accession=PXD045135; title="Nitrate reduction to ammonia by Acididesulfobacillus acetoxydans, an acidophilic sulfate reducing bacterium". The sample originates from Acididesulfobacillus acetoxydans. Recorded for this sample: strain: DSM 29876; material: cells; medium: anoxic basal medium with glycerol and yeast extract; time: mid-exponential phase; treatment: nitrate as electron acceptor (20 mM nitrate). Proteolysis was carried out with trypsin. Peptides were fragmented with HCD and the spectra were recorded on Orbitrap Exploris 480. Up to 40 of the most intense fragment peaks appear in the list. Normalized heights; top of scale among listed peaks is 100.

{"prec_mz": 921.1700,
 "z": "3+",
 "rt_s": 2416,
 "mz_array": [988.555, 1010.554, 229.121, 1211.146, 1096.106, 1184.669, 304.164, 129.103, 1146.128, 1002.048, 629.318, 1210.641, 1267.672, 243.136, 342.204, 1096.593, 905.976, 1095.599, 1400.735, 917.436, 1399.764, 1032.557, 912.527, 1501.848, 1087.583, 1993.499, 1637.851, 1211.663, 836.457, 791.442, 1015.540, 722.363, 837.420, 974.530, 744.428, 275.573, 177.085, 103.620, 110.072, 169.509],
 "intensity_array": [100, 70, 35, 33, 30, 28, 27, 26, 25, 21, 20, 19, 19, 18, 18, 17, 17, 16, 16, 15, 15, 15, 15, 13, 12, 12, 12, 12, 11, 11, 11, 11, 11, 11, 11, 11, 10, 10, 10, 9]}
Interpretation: IDLETGLPLTAHTTNPVPFILVDER - almost certain
Theoretical neutral mass: 2760.4698 Da | Precursor error: +6.6 ppm | Share of listed intensity explained: 63% | Protein: 2,3-bisphosphoglycerate-independent phosphoglycerate mutase (gpmI, A0A8S0X310) | Location: 463-487 | Taxon: Acididesulfobacillus acetoxydans | Order not fixed by the main ion series: I1-D2, P8-A11, H12-T13, T14-N15, P16-V17, P18-F19, I20-D23, E24-R25
Fragment matches:
mz,ion
304.164,y2+
744.428,y6+
988.555,y8+
1184.669,y10+
1399.764,y12+
1637.851,y14+
1010.554,y18++
1095.599,y20++
1146.128,y21++
1210.641,y22++
229.121,b2+
342.204,b3+
629.318,b6+
1002.048,y18-NH3++
243.136,int. LE
110.072,imm. H
1096.106,y20++ isotope
1211.146,y22++ isotope